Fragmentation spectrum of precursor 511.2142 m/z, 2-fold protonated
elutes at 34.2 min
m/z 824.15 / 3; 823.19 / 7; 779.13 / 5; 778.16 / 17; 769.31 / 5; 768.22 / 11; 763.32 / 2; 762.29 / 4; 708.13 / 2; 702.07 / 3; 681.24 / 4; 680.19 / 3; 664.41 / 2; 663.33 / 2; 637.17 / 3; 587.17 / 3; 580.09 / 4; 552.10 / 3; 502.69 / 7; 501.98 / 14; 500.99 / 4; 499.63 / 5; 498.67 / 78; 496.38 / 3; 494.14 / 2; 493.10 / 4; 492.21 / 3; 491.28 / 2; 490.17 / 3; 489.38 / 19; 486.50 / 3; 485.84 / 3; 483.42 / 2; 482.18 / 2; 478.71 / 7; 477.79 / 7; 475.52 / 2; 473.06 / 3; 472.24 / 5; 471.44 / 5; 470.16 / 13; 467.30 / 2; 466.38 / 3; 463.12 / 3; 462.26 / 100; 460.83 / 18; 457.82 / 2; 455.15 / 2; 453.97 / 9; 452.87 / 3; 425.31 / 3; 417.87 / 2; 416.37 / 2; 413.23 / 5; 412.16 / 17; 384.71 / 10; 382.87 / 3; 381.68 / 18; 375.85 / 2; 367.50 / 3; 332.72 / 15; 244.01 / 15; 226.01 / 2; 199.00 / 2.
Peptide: TPDAS(ph)PEPK
Estimated confidence: 95%
Formula: C40H65N10O19P
Mass error: -2.6 ppm
Explained intensity: 45%
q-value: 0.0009
Source protein: 26S proteasome non-ATPase regulatory subunit 1 (Psmd1, Q3TXS7)
Position in protein: 311-319
Order not fixed by the main ion series: P6-E7, P8-K9
Annotated peaks: precursor-H3PO4 2+ (462.26); y8 2+ (460.83); b7 (778.16); y7 2+ (412.16); y2 (244.01); precursor-H2O 2+ (501.98); y4 (470.16); b5-H3PO4 (453.97); y7 (823.19); b7 13C (779.13); b5 (552.10); b7-H3PO4 (680.19); y5 (637.17); y7 13C (824.15); y6 (708.13); y2-H2O (226.01); b2 (199.00); b5-H3PO4 13C (455.15)

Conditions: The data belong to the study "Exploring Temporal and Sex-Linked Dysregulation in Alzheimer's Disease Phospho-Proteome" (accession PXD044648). The sample was prepared from Mus musculus. Sample details: material: hippocampus; time: 9 months of age; extract: TiO2-enriched phosphopeptides. The enzyme used for digestion was trypsin. Spectra were recorded on LTQ Orbitrap Elite using CID fragmentation. Low-resolution MS/MS; allow 0.5 m/z on fragment masses.